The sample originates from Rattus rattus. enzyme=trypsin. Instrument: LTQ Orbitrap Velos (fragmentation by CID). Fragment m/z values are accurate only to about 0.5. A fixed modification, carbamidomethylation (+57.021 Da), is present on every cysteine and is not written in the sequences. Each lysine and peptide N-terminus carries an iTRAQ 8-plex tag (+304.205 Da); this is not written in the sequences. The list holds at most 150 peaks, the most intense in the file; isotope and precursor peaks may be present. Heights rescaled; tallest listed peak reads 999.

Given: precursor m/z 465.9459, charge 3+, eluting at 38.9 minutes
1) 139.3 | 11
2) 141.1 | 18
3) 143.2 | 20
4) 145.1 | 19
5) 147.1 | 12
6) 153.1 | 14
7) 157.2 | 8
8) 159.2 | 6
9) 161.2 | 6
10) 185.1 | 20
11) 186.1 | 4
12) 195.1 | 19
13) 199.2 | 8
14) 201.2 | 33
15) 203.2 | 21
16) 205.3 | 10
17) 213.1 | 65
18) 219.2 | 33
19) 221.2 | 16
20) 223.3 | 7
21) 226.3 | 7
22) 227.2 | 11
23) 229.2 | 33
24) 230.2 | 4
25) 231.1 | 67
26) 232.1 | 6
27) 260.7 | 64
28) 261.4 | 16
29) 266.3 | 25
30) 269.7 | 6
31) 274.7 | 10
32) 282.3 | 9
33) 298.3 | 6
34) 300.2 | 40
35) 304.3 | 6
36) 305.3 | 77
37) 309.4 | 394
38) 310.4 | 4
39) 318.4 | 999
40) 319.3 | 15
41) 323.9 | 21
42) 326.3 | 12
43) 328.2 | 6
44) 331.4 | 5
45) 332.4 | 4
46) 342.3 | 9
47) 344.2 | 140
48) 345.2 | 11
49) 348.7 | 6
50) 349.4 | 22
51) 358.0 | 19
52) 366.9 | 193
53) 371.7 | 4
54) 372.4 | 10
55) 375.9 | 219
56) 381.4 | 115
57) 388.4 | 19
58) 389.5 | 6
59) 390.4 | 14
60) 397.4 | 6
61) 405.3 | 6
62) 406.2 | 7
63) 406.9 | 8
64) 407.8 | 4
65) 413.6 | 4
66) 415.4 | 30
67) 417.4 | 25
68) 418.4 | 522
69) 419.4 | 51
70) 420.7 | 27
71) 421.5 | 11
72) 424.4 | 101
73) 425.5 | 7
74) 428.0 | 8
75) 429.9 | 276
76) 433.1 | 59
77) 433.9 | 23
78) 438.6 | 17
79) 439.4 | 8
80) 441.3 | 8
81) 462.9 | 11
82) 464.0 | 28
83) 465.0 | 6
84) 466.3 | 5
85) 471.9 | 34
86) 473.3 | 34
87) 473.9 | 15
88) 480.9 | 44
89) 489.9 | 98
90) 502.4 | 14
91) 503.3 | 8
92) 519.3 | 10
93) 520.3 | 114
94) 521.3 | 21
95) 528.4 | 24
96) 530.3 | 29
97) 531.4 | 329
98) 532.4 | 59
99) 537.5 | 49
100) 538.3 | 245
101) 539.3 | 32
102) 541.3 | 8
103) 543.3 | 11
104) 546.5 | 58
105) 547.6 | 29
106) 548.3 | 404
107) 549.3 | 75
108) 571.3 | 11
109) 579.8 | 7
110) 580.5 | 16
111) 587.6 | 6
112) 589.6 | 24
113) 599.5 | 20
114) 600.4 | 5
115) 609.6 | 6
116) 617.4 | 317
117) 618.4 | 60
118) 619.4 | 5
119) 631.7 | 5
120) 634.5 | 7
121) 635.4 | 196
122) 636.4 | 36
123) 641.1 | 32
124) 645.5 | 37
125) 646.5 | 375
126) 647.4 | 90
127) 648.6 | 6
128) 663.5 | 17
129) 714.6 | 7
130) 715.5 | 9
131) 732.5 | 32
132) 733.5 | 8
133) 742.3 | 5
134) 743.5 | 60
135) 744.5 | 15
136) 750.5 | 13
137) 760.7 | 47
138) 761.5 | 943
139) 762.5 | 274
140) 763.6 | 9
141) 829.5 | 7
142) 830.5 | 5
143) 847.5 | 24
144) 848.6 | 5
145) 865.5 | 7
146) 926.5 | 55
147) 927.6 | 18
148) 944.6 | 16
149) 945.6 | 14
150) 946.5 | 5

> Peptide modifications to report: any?
None.

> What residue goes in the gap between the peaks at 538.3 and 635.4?
A residue mass of 97.1, that of proline (P), matches the observed gap of 97.1.

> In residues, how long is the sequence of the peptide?
Residues: 7.

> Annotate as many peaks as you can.
y2 (538.3), y3 (635.4), y3²⁺ (318.4), y4²⁺ (375.9), y6²⁺ (489.9), b1 (418.4), b2 (531.4), b3 (646.5), b4 (761.5), b4²⁺ (381.4), b5²⁺ (429.9), b6²⁺ (473.3), y2-H2O (520.3), y4-H2O (732.5), y4-H2O²⁺ (366.9), y5-H2O (847.5), y5-H2O²⁺ (424.4), b4-H2O (743.5), b1+i (419.4), b2+i (532.4), y2+i (539.3), y3+i (636.4), b3+i (647.4), y4-H2O+i (733.5), b4-H2O+i (744.5), b4+i (762.5), y5-H2O+i (848.6)

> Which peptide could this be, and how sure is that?
LLDDPSK (confident)

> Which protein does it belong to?
SWI/SNF-related matrix-associated actin-dependent regulator of chromatin subfamily D member 2 (Smarcd2, O54772, Rattus norvegicus), residues 238 to 244 (shared; other genes: 1).

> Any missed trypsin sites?
Count: 0.

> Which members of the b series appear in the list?
b1, b2, b3, b4, b5 and b6.

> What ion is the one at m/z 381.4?
That peak, m/z 381.4, is b4²⁺: the first 4 residues (LLDD), charge 2+.